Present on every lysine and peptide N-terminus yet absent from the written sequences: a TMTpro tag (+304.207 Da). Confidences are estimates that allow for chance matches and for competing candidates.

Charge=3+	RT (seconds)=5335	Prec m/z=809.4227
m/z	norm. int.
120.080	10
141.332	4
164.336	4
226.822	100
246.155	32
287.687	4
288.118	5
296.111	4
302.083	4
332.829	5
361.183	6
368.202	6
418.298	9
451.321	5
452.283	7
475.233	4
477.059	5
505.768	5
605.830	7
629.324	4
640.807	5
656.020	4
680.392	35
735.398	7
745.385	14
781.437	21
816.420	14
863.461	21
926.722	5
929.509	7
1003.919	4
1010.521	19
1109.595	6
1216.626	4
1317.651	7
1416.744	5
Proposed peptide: LMGEQFVTGETIAEALAN(deam)AR
Chance of being right: 99%
Chemical formula: C99[13C]7H173N25[15N]2O35S | Monoisotopic mass: 2425.2484 Da | Error: -0.9 ppm | Neutral mass: 2425.246 Da
Assignments: 246.16: y2+; 863.46: b5+; 1010.52: b6+; 816.42: y8+; 745.39: y7+; 120.08: imm F; 418.30: b1+; 735.40: b4+; 929.51: y9+; 1317.65: y13+; 361.18: y3+; 1109.60: b7+; 288.12: int(TGE); 1416.74: y14+; 1216.63: y12+

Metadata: The peptides come from proteins digested with trypsin. Instrument for these spectra: Orbitrap Fusion Lumos.